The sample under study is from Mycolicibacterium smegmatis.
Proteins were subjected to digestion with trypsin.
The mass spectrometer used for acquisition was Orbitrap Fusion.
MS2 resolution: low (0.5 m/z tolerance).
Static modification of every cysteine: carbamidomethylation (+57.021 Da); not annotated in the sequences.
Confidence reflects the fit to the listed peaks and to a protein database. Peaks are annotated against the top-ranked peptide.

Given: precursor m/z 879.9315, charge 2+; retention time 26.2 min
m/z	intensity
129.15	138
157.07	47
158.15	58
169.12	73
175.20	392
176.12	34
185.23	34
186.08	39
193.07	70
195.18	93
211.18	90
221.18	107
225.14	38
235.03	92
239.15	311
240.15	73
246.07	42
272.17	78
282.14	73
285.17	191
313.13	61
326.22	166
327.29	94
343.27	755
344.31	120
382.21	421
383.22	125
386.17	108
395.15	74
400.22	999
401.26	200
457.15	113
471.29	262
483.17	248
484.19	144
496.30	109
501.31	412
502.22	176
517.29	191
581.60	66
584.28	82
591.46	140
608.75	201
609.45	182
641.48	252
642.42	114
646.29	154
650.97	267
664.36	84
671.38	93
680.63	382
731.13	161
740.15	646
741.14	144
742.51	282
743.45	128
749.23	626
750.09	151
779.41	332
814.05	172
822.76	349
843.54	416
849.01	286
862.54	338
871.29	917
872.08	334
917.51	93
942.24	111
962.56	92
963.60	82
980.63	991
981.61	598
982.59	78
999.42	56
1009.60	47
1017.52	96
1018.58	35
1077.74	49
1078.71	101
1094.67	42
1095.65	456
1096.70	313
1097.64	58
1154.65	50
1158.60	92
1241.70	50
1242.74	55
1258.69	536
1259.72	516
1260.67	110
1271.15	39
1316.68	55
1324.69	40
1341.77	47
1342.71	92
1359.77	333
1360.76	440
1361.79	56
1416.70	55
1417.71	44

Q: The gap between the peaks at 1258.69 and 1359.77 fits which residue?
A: The gap equals 101.08 and corresponds to threonine (T), which has a residue mass of 101.05.

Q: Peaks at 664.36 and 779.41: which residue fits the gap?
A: Spacing 115.05 -> aspartate (D), residue mass 115.03.

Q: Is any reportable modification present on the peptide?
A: Negative.

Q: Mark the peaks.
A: 400.22 is b3; 980.63 is y9; 871.29 is precursor-H2O^2; 343.27 is y3; 749.23 is y13^2; 981.61 is y9 M+1; 1258.69 is y11; 1259.72 is y11 M+1; 1095.65 is y10; 382.21 is b3-H2O; 843.54 is y8; 501.31 is b4; 175.20 is y1; 680.63 is y12^2; 822.76 is y14^2; 1359.77 is y12; 779.41 is b6; 1096.70 is y10 M+1; 742.51 is y7; 471.29 is y4; 641.48 is y6; 483.17 is b4-H2O; 401.26 is b3 M+1; 502.22 is b4 M+1; 326.22 is y3-NH3; 646.29 is b5-H2O; 743.45 is y7 M+1; 383.22 is b3-H2O M+1; 642.42 is y6 M+1; 1017.52 is b8; 1342.71 is y12-NH3; 235.03 is a2; 664.36 is b5; 158.15 is y1-NH3; 999.42 is b8-H2O; 1416.70 is b12; 1241.70 is y11-NH3; 1077.74 is y10-H2O; 1341.77 is y12-H2O; 157.07 is y1-H2O; 1417.71 is b12 M+1; 1018.58 is b8 M+1

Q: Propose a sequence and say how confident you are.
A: DFHTYDHTTGLKPAR
Match probability: 99%
Other contenders: none close

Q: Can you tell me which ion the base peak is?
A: m/z 400.22, ion b3, the first 3 residues (DFH), charge 1+.

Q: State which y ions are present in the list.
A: y1, y3, y4, y6, y7, y8, y9, y10, y11, y12, y13 and y14.